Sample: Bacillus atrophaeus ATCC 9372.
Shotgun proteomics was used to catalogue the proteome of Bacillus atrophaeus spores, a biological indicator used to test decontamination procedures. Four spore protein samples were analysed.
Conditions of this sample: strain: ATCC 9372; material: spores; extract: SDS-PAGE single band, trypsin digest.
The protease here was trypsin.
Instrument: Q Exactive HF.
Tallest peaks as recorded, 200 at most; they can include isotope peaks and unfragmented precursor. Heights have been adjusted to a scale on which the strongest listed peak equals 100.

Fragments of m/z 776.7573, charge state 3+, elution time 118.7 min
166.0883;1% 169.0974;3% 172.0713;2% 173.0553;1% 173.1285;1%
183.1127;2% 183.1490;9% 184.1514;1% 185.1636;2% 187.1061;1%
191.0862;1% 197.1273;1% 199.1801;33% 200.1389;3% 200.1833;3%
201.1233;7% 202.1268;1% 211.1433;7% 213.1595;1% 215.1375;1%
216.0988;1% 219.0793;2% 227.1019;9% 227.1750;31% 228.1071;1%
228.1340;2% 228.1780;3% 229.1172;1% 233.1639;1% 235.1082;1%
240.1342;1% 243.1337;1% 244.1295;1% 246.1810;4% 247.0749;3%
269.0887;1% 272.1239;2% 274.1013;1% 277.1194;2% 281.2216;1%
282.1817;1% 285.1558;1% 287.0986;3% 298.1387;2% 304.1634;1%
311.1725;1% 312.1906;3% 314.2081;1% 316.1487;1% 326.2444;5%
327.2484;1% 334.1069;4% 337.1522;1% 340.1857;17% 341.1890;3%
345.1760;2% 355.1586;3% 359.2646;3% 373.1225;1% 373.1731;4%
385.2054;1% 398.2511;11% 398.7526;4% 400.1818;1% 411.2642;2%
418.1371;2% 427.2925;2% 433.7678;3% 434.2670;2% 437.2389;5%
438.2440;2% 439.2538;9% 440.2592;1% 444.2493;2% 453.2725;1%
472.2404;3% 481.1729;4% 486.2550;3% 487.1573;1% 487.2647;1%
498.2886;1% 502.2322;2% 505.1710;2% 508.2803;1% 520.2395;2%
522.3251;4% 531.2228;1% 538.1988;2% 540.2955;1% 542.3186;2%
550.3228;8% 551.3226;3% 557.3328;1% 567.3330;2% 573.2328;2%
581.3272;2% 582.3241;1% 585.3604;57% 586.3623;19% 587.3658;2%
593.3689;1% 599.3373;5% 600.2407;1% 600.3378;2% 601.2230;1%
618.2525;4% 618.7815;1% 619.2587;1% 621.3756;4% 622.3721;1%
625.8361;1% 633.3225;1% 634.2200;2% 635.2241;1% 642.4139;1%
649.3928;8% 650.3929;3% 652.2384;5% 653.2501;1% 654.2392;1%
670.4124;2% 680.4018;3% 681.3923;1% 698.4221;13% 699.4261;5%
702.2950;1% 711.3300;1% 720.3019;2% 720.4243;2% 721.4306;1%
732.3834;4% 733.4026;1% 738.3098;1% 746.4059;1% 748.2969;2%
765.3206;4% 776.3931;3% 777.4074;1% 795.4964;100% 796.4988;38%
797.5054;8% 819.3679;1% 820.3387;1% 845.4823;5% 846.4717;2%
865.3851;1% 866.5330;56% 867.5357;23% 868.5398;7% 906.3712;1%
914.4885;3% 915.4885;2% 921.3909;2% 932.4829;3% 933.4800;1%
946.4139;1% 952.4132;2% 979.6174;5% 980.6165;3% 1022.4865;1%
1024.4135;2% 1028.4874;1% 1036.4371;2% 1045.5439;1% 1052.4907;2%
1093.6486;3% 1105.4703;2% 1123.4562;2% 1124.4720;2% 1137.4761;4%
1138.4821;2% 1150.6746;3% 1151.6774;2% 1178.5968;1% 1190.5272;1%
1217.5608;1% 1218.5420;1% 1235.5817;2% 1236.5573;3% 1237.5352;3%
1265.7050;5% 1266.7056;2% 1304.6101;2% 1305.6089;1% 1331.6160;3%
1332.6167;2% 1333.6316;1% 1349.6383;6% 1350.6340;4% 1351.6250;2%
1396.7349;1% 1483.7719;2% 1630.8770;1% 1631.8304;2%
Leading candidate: LIVTDGVFSMDGNIAPLPEIVK, probability 0.99
Mods: none | Molecular formula: C106H174N24O32S | Mass error: +2.3 ppm | Explained intensity: 77% | Bonds covered: 16 of 21 | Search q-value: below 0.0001 | From protein: 8-amino-7-ketopelargonate synthase (BATR1942_06300, A0ABM5LWI7) | Taxon: Bacillus atrophaeus | Neutral mass: 2327.250 Da | Order not shown by the fragments: V7-F8, P16-L17, P18-E19, V21-K22
Annotation:
- internal AP, 169.0974
- internal GN, 172.0713
- internal DG, 173.0553
- internal VT-28, 173.1285
- internal VT-18, 183.1127
- internal PL-28, 183.1490
- internal PL-28 isotope, 184.1514
- internal IV-28, 185.1636
- internal SM-28, 191.0862
- a2, 199.1801
- internal NI-28, 200.1389
- a2 isotope, 200.1833
- internal VT, 201.1233
- internal VT isotope, 202.1268
- internal PL, 211.1433
- internal IV, 213.1595
- internal EI-28, 215.1375
- internal SM, 219.0793
- internal PE, 227.1019
- b2, 227.1750
- internal PE isotope, 228.1071
- internal NI, 228.1340
- b2 isotope, 228.1780
- internal FS, 235.1082
- internal EI, 243.1337
- y2, 246.1810
- internal MD, 247.0749
- internal DGV, 272.1239
- internal TDG, 274.1013
- internal IAP, 282.1817
- internal GNI, 285.1558
- internal DGN, 287.0986
- internal VTD-18, 298.1387
- internal GVF, 304.1634
- internal IVT, 314.2081
- internal VTD, 316.1487
- b3, 326.2444
- b3 isotope, 327.2484
- internal SMD, 334.1069
- internal LPE, 340.1857
- internal LPE isotope, 341.1890
- y3, 359.2646
- internal VTDG, 373.1731
- y7^2+, 398.2511
- y7^2+ isotope, 398.7526
- internal DGNI, 400.1818
- internal MDGN, 418.1371
- b4, 427.2925
- y8^2+, 433.7678
- y8^2+ isotope, 434.2670
- internal PLPE, 437.2389
- internal PLPE isotope, 438.2440
- internal PEIV, 439.2538
- internal PEIV isotope, 440.2592
- internal LPEI, 453.2725
- internal FSMD, 481.1729
- b5, 542.3186
- internal PLPEI, 550.3228
- internal PLPEI isotope, 551.3226
- y11-17^2+, 567.3330
- b6-18, 581.3272
- y5, 585.3604
- y5 isotope, 586.3623
- y5 2nd isotope, 587.3658
- b6, 599.3373
- b6 isotope, 600.3378
- internal PLPEIV, 649.3928
- internal PLPEIV isotope, 650.3929
- b7-18, 680.4018
- y7, 795.4964
- y7 isotope, 796.4988
- y7 2nd isotope, 797.5054
- b8, 845.4823
- y8, 866.5330
- y8 isotope, 867.5357
- y8 2nd isotope, 868.5398
- b9-18, 914.4885
- b9-18 isotope, 915.4885
- y9, 979.6174
- y9 isotope, 980.6165
- b10-18, 1045.5439
- y10, 1093.6486
- y11, 1150.6746
- y11 isotope, 1151.6774
- b12, 1235.5817
- y12, 1265.7050
- y12 isotope, 1266.7056
- b13-18, 1331.6160
- b13-18 isotope, 1332.6167
- b13-18 2nd isotope, 1333.6316
- b13, 1349.6383
- b13 isotope, 1350.6340
- y13, 1396.7349
- y14, 1483.7719